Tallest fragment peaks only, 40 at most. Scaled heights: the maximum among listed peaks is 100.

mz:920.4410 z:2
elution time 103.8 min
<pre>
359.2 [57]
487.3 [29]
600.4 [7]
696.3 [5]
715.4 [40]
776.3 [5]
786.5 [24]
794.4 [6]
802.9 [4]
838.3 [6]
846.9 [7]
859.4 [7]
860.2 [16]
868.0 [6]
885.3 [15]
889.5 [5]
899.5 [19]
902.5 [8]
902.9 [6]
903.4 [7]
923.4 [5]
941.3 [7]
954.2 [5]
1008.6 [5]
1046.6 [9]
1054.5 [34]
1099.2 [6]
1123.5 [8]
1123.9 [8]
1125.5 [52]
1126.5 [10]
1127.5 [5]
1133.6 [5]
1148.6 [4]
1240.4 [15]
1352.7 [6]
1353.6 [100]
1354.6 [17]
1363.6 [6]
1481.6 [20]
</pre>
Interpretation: (ac)-SSLFDDSFLADLQPSR, firm, 99%
Modified residues: acetylation on the N-terminus
Mass error: -0.7 ppm
Cleavages seen: 9 of 15
Labelled peaks:
y3: 359.2
y4: 487.3
y5: 600.4
y6: 715.4
b7-H2O: 776.3
y7: 786.5
b7: 794.4
y15-H2O++: 846.9
y8: 899.5
b8-H2O: 923.4
b8: 941.3
y9: 1046.6
b9: 1054.5
b10: 1125.5
b10 iso1: 1126.5
y10: 1133.6
b11: 1240.4
b12: 1353.6
b12 iso1: 1354.6
y12: 1363.6
b13: 1481.6

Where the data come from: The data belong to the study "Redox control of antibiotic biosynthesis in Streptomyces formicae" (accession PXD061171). The sample under study is from Streptomyces formicae. Cleaved with trypsin. Acquisition: CID on Orbitrap Eclipse. Fragment tolerance: 0.5 m/z.